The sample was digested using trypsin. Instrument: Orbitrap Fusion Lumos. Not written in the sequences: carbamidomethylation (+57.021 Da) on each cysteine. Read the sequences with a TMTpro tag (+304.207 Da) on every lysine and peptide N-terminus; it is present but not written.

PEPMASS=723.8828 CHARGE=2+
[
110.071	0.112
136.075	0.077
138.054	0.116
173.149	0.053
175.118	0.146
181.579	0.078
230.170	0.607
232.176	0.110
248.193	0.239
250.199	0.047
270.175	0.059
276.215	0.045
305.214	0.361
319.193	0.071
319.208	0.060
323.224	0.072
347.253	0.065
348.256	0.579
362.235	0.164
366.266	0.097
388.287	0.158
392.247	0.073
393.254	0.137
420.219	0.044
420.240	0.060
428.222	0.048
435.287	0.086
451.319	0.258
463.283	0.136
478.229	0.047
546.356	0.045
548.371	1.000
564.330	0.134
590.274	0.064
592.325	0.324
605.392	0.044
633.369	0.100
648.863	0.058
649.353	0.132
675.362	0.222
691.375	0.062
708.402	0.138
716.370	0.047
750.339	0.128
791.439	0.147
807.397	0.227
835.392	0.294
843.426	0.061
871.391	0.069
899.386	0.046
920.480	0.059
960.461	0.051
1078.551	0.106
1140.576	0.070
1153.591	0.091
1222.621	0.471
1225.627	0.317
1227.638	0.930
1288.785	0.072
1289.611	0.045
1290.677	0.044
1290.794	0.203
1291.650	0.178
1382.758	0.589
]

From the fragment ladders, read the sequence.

The precursor at m/z 723.8828 with charge 2+ has a neutral mass of 1445.751 Da.

The y-ion series, read from the C-terminus, with a start of 19.018 (water plus a proton):
y1 451.319: +432.301 = K(+304.21)
y2 548.371: +97.052 = P
y3 708.402: +160.031 = C(+57.02)
Last y -> MH+ (whole peptide): 738.36 = unidentified residues

b-ion ladder, read starting at the N-terminus, from a single proton (1.007):
b1 362.235: +361.228 = G with the terminal +304.21
b2 463.283: +101.048 = T
b3 592.325: +129.042 = E
b5 899.386: +307.061 = a mass that would fit C(+57.02) + M(+15.99)
From the final b ion to the whole peptide (MH+ minus water): 529.36 = a mass that would fit K(+304.21) + P

Joining the ladders at b 592.325 and y 708.402: 147.04 = M(+15.99)

GTEM(+15.99)CPK, calculated mass 1445.750 Da, is the peptide that was matched.

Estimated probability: 99%
Ion assignments:
451.319	y1
548.371	y2
708.402	y3
428.222	y4^2+
362.235	b1
463.283	b2
592.325	b3
899.386	b5
691.375	y3-NH3
791.439	y4-CH4SO
920.480	y5-CH4SO
675.362	b4-CH4SO
835.392	b5-CH4SO
435.287	a2
564.330	a3
871.391	a5
305.214	cleaved tag